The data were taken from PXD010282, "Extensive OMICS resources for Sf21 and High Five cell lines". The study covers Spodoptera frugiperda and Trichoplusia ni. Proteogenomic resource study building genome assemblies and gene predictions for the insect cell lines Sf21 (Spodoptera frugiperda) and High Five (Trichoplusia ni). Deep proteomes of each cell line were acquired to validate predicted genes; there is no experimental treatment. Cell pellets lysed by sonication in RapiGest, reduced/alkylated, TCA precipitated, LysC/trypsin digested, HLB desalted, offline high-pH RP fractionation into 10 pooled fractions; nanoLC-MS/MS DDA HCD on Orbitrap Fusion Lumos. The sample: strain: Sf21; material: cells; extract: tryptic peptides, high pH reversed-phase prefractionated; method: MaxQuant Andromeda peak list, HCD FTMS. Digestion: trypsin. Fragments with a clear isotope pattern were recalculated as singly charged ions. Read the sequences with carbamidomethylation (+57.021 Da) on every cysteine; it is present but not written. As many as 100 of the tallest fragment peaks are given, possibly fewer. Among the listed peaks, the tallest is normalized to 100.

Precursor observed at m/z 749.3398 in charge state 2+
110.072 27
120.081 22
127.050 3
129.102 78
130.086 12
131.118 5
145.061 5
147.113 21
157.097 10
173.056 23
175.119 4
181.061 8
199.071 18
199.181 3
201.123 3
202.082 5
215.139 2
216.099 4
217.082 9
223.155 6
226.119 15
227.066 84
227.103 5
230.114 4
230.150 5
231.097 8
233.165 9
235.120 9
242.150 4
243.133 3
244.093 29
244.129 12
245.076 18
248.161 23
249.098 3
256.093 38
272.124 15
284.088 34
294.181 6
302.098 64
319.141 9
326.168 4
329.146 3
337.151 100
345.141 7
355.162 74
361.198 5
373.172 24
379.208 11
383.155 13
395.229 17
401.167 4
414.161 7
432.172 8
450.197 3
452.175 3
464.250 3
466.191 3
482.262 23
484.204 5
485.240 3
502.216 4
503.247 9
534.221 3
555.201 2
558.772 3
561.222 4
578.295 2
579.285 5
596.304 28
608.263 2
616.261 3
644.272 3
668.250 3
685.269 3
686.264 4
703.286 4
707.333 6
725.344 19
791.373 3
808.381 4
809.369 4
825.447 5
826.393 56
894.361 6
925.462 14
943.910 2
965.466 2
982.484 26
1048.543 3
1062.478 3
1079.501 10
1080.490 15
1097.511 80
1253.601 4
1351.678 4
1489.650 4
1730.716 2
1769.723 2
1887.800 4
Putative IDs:
1. EDGVN(deam)GVTENSFTK (99%)
PTMs: deamidation on N5
Calculated mass: 1496.6631 Da
Error: +1.3 ppm
Cleavages seen: 12 of 13
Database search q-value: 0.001
Measured neutral mass: 1496.665 Da
Peak assignments: 147.113: y(1); 248.161: y(2); 395.229: y(3); 482.262: y(4); 596.304: y(5); 725.344: y(6); 826.393: y(7); 925.462: y(8); 982.484: y(9); 1097.511: y(10); 1253.601: y(12); 245.076: b(2); 302.098: b(3); 401.167: b(4); 129.102: y(1)-H2O; 130.086: y(1)-NH3; 230.150: y(2)-H2O; 464.250: y(4)-H2O; 578.295: y(5)-H2O; 707.333: y(6)-H2O; 808.381: y(7)-H2O; 809.369: y(7)-NH3; 965.466: y(9)-NH3; 1079.501: y(10)-H2O; 1080.490: y(10)-NH3; 227.066: b(2)-H2O; 284.088: b(3)-H2O; 383.155: b(4)-H2O; 555.201: b(6)-H2O; 217.082: a(2); 373.172: a(4); 145.061: int DG-CO; 157.097: int GV; 173.056: int DG; 201.123: int VT; 202.082: int NS; 216.099: int EN-CO; 231.097: int TE; 244.093: int EN; 272.124: int DGV; 329.146: int GVN(deam)G; 345.141: int TEN; 432.172: int TENS; 450.197: int NSFT; 120.081: immonium F